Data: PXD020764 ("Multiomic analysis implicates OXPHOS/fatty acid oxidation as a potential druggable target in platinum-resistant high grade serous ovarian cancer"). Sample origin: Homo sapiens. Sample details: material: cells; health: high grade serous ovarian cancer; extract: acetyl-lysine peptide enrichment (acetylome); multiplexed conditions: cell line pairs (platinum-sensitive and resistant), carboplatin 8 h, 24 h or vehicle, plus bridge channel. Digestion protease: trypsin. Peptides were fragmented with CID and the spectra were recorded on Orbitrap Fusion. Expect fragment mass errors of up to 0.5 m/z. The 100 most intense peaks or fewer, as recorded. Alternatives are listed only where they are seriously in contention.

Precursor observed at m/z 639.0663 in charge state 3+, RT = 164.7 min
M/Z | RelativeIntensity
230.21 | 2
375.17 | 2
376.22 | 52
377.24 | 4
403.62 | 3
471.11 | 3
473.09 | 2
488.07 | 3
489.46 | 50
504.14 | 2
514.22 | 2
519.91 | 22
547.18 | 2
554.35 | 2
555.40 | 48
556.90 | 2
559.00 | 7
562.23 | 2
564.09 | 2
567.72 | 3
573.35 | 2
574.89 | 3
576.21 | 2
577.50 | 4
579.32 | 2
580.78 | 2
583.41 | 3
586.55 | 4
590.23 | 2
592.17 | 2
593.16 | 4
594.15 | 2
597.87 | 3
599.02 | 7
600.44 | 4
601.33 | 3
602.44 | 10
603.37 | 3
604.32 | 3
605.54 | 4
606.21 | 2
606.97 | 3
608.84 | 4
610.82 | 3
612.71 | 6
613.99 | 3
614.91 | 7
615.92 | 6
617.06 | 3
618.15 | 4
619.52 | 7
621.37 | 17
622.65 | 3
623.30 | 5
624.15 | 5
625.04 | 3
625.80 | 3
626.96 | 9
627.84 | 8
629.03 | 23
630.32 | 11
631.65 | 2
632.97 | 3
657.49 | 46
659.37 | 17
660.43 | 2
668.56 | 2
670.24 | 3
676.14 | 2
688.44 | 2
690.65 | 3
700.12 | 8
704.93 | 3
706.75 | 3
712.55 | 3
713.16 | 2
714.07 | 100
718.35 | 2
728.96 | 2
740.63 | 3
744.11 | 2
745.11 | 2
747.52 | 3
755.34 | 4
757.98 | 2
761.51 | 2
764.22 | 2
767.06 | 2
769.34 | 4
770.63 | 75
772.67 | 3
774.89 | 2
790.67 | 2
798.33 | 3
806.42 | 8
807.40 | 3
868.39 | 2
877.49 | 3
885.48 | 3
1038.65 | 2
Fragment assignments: 376.22 = y1; 377.24 = y1 isotope; 489.46 = y2; 519.91 = b7++; 555.40 = b8++; 602.44 = y3; 603.37 = y3 isotope; 621.37 = y9-H2O++; 629.03 = b9++; 630.32 = y9++; 657.49 = b10++; 659.37 = y4; 660.43 = y4 isotope; 714.07 = b11++; 755.34 = b5; 770.63 = b12++; 806.42 = y5; 807.40 = y5 isotope; 868.39 = b6; 877.49 = y6
Sequences that fit:
1. (tmt)-MPTPVIK(ac)AFGILK(tmt) | 99%
Formula: C86[13C]8H157N17[15N]2O20S
Monoisotopic mass: 1914.1782 Da
Matched intensity: 66%
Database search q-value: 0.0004
Source protein: Fumarate hydratase, mitochondrial (FH, P07954)
Protein's organism: Homo sapiens
Observed mass: 1914.177 Da
Residues whose order the peaks leave open: M1-P4